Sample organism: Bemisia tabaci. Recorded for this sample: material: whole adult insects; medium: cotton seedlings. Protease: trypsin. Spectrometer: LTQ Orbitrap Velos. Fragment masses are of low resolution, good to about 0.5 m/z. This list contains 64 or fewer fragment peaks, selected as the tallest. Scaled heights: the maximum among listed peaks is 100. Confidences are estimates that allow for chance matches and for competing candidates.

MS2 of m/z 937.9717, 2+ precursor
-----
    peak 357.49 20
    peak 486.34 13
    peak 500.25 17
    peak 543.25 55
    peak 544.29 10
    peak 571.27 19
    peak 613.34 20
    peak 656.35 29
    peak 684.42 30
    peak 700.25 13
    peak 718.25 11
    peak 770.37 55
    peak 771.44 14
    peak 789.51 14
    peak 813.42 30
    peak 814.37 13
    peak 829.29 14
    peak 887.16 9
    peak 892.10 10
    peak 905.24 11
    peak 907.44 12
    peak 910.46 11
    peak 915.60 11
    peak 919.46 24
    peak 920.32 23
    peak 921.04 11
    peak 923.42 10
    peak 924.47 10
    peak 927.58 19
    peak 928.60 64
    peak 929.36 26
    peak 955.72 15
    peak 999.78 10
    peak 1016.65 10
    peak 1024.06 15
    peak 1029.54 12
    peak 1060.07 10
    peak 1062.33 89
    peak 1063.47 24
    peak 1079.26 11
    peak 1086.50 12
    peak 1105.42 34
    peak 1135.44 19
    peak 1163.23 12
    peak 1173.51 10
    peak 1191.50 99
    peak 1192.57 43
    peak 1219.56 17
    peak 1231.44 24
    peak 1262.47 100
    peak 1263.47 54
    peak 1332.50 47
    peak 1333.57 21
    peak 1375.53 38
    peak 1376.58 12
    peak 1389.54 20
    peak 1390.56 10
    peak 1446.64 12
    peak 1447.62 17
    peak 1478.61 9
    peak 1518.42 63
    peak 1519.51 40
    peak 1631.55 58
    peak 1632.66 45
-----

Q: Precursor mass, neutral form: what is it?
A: Neutral mass: 1873.929 Da; formula: (m/z − 1.00728) × 2.

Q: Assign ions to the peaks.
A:
y4 486.34
y5 543.25
y6 656.35
y7 770.37
y9 1062.33
y10 1191.50
y11 1262.47
y12 1375.53
y13 1446.64
b5 500.25
b6 613.34
b7 684.42
b8 813.42
b10 1105.42
b11 1219.56
b12 1332.50
b13 1389.54
b14 1518.42
b15 1631.55
y10-H2O 1173.51
b9-H2O 924.47
parent-H2O++ 928.60
y5 isotope 544.29
y7 isotope 771.44
b8 isotope 814.37
y9 isotope 1063.47
y10 isotope 1192.57
y11 isotope 1263.47
b12 isotope 1333.57
y12 isotope 1376.58
b13 isotope 1390.56
b14 isotope 1519.51
b15 isotope 1632.66

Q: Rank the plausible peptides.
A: IADEALAEEYNLGELPK
Reliability: 0.99

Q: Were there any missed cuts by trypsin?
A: None present.